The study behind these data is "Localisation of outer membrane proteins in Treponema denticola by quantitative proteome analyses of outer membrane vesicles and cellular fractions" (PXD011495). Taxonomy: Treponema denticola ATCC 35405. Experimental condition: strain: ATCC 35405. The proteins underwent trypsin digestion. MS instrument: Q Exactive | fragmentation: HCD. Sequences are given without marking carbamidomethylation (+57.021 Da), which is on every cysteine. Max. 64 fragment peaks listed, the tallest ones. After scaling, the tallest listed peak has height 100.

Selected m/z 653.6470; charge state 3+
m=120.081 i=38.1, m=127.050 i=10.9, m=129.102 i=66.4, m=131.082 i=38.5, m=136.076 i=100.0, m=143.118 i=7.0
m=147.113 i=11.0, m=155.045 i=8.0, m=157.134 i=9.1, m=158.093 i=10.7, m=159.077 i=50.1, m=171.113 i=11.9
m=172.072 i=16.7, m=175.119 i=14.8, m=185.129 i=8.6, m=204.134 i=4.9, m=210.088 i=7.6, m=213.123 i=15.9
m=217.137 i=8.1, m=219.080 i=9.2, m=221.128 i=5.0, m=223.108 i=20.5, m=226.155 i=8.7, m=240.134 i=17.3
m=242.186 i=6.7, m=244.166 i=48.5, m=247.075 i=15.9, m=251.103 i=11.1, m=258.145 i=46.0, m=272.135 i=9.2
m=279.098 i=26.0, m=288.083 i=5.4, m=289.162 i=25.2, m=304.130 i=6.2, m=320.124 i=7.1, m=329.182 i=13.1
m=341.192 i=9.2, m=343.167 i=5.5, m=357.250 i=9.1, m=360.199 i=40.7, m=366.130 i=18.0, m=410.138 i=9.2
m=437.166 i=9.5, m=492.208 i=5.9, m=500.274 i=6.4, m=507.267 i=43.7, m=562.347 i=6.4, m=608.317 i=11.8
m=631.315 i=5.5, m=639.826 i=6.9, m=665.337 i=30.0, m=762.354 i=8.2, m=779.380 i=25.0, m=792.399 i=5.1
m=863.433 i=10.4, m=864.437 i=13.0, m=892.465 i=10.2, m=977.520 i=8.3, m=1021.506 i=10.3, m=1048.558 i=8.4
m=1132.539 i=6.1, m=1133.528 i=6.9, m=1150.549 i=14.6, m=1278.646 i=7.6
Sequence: ASYDMIKEELNGTFAGGR 0.99
Modifications: none | Elemental formula: C84H131N23O29S | Monoisotopic mass: 1957.9204 Da | Backbone bonds with an ion: 13 of 17
Marked peaks:
m/z 120.081: Imm-F
m/z 131.082: a2
m/z 136.076: Imm-Y
m/z 158.093: y1-NH3
m/z 159.077: b2
m/z 172.072: internal NG
m/z 175.119: y1
m/z 219.080: internal DM-CO
m/z 223.108: internal SY-CO
m/z 240.134: internal KE-H2O
m/z 242.186: internal IK
m/z 247.075: internal DM
m/z 251.103: internal SY
m/z 258.145: internal KE
m/z 272.135: y3-NH3
m/z 279.098: internal YD
m/z 289.162: y3
m/z 304.130: b3-H2O
m/z 360.199: y4
m/z 366.130: internal SYD
m/z 410.138: internal YDM
m/z 437.166: b4
m/z 500.274: internal IKEE
m/z 507.267: y5
m/z 608.317: y6
m/z 631.315: y12-NH3++
m/z 639.826: y12++
m/z 665.337: y7
m/z 762.354: y8-NH3
m/z 779.380: y8
m/z 892.465: y9
m/z 1021.506: y10
m/z 1132.539: y11-H2O
m/z 1133.528: y11-NH3
m/z 1150.549: y11
m/z 1278.646: y12